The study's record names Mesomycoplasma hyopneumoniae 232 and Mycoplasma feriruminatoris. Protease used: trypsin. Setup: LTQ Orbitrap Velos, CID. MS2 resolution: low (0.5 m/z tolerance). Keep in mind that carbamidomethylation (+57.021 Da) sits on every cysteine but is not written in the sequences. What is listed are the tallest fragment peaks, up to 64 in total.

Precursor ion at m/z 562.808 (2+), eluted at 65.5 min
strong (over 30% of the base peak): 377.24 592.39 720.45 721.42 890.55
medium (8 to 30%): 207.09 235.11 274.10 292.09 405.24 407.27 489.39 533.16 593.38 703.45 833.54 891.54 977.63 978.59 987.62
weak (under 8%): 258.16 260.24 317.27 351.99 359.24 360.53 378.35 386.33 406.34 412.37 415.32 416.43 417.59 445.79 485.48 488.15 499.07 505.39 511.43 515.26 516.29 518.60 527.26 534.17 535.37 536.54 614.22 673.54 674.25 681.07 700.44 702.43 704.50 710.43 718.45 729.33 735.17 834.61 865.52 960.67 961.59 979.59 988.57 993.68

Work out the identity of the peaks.
260.24: y2 +IK; 407.27: y3 +F; 535.37: y4 +Q; 592.39: y5 +G; 720.45: y6 +Q; 833.54: y7 +I; 890.55: y8 +G; 445.79: y8^2+; 977.63: y9 +S; 489.39: y9^2+; 235.11: b2 +FS; 292.09: b3 +G; 405.24: b4 +I; 533.16: b5 +Q; 718.45: b7 +GQ; 865.52: b8 +F; 978.59: b9 +I; 702.43: y6-H2O; 703.45: y6-NH3; 274.10: b3-H2O; 515.26: b5-H2O; 516.29: b5-NH3; 700.44: b7-H2O; 207.09: a2; 377.24: a4; 406.34: b4 isotope; 534.17: b5 isotope; 536.54: y4 isotope; 593.38: y5 isotope; 704.50: y6-NH3 isotope; 721.42: y6 isotope; 834.61: y7 isotope; 891.54: y8 isotope; 979.59: b9 isotope

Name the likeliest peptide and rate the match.
FSGIQGQFIK (confidence 99%)

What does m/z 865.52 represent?
m/z 865.52 is identified as b8, representing the first 8 residues (FSGIQGQF), charge 1+.